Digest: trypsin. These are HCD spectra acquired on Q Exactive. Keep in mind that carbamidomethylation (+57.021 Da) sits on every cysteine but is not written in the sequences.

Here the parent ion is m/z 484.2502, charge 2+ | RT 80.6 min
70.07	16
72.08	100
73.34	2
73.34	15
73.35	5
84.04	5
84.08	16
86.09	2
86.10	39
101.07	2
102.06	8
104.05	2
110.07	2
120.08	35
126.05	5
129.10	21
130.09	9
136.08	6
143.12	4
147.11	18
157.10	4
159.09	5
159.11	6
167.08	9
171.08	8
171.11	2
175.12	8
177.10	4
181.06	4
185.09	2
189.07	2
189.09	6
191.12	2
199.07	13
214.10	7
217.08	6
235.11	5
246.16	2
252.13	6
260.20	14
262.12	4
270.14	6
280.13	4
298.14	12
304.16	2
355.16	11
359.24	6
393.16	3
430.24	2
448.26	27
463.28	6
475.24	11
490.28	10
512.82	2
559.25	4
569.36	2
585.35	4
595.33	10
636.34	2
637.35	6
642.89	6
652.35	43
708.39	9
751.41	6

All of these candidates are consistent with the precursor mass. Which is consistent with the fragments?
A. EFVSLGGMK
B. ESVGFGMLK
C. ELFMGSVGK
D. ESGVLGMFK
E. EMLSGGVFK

The peptide is ESVGFGMLK (B). b and y ion matches: 1 for A, 7 for B, 1 for C, 4 for D and 1 for E.

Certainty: 0.99
Peaks accounted for:
| m/z | ion |
|---|---|
| 72.08 | immonium V |
| 84.04 | immonium E-H2O |
| 84.08 | immonium K-NH3 |
| 86.10 | immonium L/I |
| 102.06 | a1 |
| 104.05 | immonium M |
| 120.08 | immonium F |
| 129.10 | y1-H2O |
| 130.09 | y1-NH3 |
| 147.11 | y1 |
| 157.10 | internal VG |
| 189.07 | internal GM |
| 189.09 | a2 |
| 199.07 | b2-H2O |
| 217.08 | b2 |
| 260.20 | y2 |
| 262.12 | internal GFG |
| 298.14 | b3-H2O |
| 355.16 | b4-H2O |
| 393.16 | internal GFGM |
| 448.26 | y4 |
| 475.24 | precursor-H2O(2+) |
| 559.25 | b6-H2O |
| 595.33 | y5 |
| 652.35 | y6 |
| 751.41 | y7 |